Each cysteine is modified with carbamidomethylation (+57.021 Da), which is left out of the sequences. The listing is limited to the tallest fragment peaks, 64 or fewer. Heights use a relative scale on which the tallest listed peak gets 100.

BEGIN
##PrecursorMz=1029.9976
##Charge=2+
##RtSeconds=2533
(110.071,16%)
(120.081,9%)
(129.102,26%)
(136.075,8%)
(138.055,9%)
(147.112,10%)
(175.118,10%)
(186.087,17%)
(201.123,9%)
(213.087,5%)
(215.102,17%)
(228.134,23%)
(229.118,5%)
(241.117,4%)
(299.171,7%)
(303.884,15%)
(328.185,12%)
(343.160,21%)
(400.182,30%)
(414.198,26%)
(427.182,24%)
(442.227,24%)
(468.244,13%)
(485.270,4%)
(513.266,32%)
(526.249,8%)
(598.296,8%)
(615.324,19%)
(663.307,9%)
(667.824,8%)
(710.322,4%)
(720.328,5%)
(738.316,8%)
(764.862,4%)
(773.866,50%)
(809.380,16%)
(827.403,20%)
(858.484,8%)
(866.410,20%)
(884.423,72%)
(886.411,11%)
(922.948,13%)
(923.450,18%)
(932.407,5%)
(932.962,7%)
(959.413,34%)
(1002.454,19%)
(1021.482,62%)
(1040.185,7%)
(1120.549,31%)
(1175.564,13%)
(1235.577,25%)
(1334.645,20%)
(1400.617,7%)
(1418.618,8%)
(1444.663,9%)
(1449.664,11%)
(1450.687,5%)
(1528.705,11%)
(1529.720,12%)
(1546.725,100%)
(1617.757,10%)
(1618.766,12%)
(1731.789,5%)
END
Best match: VDINAPDVDVHGPDW(diox)HLK
Match confidence: probable
Formula: C91H135N25O30 | Bond coverage: 13 of 17 | Stretches of unproven order: V1-D2, P13-D14, W15-L17
Peak identities:
m/z 110.07: Imm-H
m/z 129.10: y1-H2O
m/z 147.11: y1
m/z 186.09: int. NA
m/z 201.12: int. DI-CO
m/z 213.09: int. PD
m/z 215.10: b2
m/z 228.13: int. IN
m/z 229.12: int. DI
m/z 299.17: int. INA
m/z 328.19: b3
m/z 343.16: int. DIN
m/z 414.20: int. DINA
m/z 427.18: int. PDVD
m/z 442.23: b4
m/z 485.27: a5
m/z 513.27: b5
m/z 526.25: int. PDVDV
m/z 598.30: y4-NH3
m/z 615.32: y4
m/z 663.31: int. PDVDVH
m/z 667.82: y11++
m/z 764.86: y13-H2O++
m/z 773.87: y13++
m/z 809.38: y14++
m/z 827.40: y6
m/z 866.41: y15++
m/z 884.42: y7
m/z 922.95: y16++
m/z 923.45: y16++ iso1
m/z 1021.48: y8
m/z 1120.55: y9
m/z 1175.56: b11
m/z 1235.58: y10
m/z 1334.65: y11
m/z 1444.66: b14
m/z 1449.66: y12
m/z 1528.71: y13-H2O
m/z 1529.72: y13-H2O iso1
m/z 1546.73: y13
m/z 1617.76: y14
m/z 1618.77: y14 iso1
m/z 1731.79: y15

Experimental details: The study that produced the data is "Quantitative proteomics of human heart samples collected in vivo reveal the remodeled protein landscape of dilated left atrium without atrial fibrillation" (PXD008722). Species of origin: Homo sapiens. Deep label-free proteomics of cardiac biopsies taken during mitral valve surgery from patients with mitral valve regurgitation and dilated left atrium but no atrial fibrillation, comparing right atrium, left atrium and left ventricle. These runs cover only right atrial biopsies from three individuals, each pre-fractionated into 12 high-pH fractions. Peptides were produced with trypsin as the protease. Instrument: Q Exactive; fragmentation: HCD.